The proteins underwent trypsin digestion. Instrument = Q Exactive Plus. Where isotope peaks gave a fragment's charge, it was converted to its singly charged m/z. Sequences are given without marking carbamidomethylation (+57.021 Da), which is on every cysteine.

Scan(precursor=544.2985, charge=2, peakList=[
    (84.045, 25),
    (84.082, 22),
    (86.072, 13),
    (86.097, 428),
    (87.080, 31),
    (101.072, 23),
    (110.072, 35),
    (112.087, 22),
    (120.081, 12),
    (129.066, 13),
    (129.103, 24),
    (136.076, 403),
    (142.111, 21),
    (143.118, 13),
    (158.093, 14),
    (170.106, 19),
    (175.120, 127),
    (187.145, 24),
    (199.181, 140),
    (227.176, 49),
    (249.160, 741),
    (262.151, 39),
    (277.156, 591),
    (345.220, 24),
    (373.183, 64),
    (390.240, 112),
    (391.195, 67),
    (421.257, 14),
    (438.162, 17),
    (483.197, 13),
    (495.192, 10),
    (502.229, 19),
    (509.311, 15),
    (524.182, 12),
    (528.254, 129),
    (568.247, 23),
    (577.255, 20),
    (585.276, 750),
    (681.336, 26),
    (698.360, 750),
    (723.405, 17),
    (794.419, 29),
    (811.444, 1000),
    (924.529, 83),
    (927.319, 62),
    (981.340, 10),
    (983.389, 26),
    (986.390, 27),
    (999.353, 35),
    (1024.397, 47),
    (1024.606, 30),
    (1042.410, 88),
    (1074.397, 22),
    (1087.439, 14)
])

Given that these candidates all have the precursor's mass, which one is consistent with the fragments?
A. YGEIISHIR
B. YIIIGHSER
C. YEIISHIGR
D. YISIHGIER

Answer: B
b and y ions that find a matching peak: 2 for A, 9 for B, 3 for C and 4 for D.

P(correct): 99%
Fragment annotation:
m/z 84.045: immonium E-18
m/z 86.097: immonium L/I
m/z 110.072: immonium H
m/z 112.087: immonium R-17
m/z 136.076: immonium Y
m/z 158.093: y1-17
m/z 175.120: y1
m/z 199.181: int. II-28
m/z 227.176: int. II
m/z 249.160: a2
m/z 277.156: b2
m/z 373.183: y3-18
m/z 390.240: b3
m/z 391.195: y3
m/z 421.257: int. IIGH
m/z 528.254: y4
m/z 568.247: y5-17
m/z 585.276: y5
m/z 681.336: y6-17
m/z 698.360: y6
m/z 794.419: y7-17
m/z 811.444: y7
m/z 924.529: y8